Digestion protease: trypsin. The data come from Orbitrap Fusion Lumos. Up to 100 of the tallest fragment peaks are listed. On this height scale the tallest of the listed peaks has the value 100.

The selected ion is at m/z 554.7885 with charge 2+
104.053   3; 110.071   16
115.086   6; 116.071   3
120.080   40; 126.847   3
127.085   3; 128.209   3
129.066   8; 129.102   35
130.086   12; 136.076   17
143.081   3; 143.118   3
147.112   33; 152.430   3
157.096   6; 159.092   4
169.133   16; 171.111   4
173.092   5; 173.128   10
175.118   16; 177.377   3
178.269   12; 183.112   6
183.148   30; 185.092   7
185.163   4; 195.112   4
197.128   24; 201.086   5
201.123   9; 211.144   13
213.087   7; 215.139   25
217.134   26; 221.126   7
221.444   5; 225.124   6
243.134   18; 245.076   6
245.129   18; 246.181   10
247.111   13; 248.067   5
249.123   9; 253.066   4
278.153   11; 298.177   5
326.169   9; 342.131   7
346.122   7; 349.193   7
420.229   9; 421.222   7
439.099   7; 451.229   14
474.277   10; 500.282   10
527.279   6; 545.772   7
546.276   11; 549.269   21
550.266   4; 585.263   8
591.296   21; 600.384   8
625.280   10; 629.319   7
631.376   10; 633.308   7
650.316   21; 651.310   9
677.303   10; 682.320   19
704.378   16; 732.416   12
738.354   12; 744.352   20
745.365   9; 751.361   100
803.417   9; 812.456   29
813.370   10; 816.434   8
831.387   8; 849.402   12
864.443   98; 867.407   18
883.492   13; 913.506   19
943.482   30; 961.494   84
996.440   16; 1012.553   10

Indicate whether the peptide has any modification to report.
No, none.

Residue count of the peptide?
Number of residues: 10.

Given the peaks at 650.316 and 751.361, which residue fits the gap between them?
Observed 101.045, residue mass 101.048, matched to threonine (T).

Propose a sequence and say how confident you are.
FPLTTEAAMK, probability 0.99

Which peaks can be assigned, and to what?
m/z 104.053: imm M
m/z 120.080: imm F
m/z 129.102: y1-H2O+
m/z 130.086: y1-NH3+
m/z 147.112: y1+
m/z 217.134: a2+
m/z 245.129: b2+
m/z 278.153: y2+
m/z 349.193: y3+
m/z 420.229: y4+
m/z 546.276: parent-NH3++
m/z 549.269: y5+
m/z 650.316: y6+
m/z 751.361: y7+
m/z 864.443: y8+
m/z 943.482: y9-H2O+
m/z 961.494: y9+

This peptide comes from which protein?
Large ribosomal subunit protein uL23 N-terminal domain-containing protein (g.28829, A0A1B6F246, Cuerna arida), residues 187 to 196.

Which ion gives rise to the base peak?
For m/z 751.361, the assignment is y7+: the last 7 residues (TTEAAMK), charge 1+.

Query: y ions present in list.
y1, y2, y3, y4, y5, y6, y7, y8 and y9.